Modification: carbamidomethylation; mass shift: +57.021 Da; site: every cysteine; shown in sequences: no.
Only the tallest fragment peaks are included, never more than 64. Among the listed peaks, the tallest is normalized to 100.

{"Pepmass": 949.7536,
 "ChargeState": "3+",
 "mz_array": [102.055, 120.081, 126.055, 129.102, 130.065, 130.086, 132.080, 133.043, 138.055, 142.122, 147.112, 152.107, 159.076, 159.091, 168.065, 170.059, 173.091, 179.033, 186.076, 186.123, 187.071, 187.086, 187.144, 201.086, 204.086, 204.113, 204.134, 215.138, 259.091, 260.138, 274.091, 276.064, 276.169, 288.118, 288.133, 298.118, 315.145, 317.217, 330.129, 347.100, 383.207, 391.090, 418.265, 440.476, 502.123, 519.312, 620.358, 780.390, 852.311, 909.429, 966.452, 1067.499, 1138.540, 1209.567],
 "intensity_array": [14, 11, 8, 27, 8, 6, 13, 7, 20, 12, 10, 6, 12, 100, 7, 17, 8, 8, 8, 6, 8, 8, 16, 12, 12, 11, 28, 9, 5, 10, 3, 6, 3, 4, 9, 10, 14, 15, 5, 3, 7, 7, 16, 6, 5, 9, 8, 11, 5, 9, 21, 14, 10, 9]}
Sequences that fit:
- LTWQDCDFKDAEEAATGECTTTLGK, probability 99%
Modifications: only the fixed ones | Molecular formula: C119H183N31O46S2 | Calculated mass: 2846.2375 Da | Observed mass: 2846.239 Da
Ions assigned: imm. E (102.055); imm. F (120.081); y1-H2O (129.102); y1-NH3 (130.086); imm. C(cam) (133.043); y1 (147.112); internal TG (159.076); imm. W (159.091); internal AT (173.091); y2-H2O (186.123); internal DA (187.071); a2 (187.144); internal AE (201.086); y2 (204.134); b2 (215.138); internal EE (259.091); internal TW-CO (260.138); internal DC (276.064); internal FK (276.169); internal TGE (288.118); internal TW (288.133); internal WQ (315.145); y3 (317.217); internal AEE (330.129); internal GEC (347.100); b3-H2O (383.207); internal DCD (391.090); y4 (418.265); y5 (519.312); y6 (620.358); y7 (780.390); y8 (909.429); y9 (966.452); y10 (1067.499); y11 (1138.540); y12 (1209.567)

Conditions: Species: Rattus norvegicus. Recorded for this sample: method: nanoLC-MS/MS, data-dependent acquisition, label-free. The peptides result from digestion with trypsin.